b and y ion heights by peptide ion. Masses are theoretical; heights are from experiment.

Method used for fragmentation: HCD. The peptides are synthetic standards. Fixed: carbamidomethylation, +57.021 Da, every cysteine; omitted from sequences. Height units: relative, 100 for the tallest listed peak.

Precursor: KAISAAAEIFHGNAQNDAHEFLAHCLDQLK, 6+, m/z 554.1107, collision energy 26
147.113	7	y1+
200.139	4	b2+
236.150	1	b5++
260.197	2	y2+
271.668	7	b6++
307.187	3	b7++
313.223	8	b3+
371.708	2	b8++
388.255	5	y3+
388.702	4	y6++
400.255	16	b4+
428.250	1	b9++
457.232	14	y7++
461.246	1	b14+++
471.293	100	b5+
492.750	3	y8++
503.282	3	y4+
504.254	8	y12+++
527.933	18	y13+++
542.330	71	b6+
566.275	4	y14+++
604.290	13	y15+++
613.367	15	b7+
616.366	6	y5+
622.826	3	y10++
646.976	2	y16+++
655.846	2	b13++
670.655	4	y17+++
687.348	7	y11++
727.676	13	y19+++
742.409	6	b8+
755.877	6	y12++
773.363	14	y20+++
776.397	11	y6+
791.396	4	y13++
822.385	6	y21+++
848.909	2	y14++
903.094	1	y23+++
905.931	6	y15++
913.456	2	y7+
969.960	2	y16++
984.493	1	y8+
1091.011	1	y19++

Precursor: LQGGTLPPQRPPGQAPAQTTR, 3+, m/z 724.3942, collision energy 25
242.150	11	b2+
299.171	2	b3+
356.193	1	b4+
457.241	2	b5+
524.799	1	b10++
562.296	1	y11++
570.325	7	b6+
640.347	1	y12++
673.363	1	y6+
704.376	1	y13++
714.391	1	b14++
752.903	6	y14++
801.429	100	y15++
857.971	11	y16++
908.495	4	y17++
937.006	4	y18++
965.516	40	y19++
1029.546	1	y20++
1123.585	1	y11+

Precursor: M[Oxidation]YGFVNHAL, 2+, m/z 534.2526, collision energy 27
132.102	4	y1+
203.139	5	y2+
277.158	1	y5++
311.106	40	b2+
340.198	13	y3+
368.127	18	b3+
433.187	22	b7++
454.241	26	y4+
460.735	1	y8++
468.705	19	b8++
515.196	8	b4+
553.309	29	y5+
614.264	3	b5+
700.378	22	y6+
728.307	6	b6+
757.399	100	y7+
865.366	4	b7+
920.462	21	y8+
936.403	1	b8+

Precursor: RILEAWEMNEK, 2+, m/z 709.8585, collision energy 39
147.113	44	y1+
276.155	15	y2+
383.277	8	b3+
390.198	12	y3+
512.319	26	b4+
583.356	36	b5+
769.436	48	b6+
898.478	100	b7+
1029.519	22	b8+
1143.562	23	b9+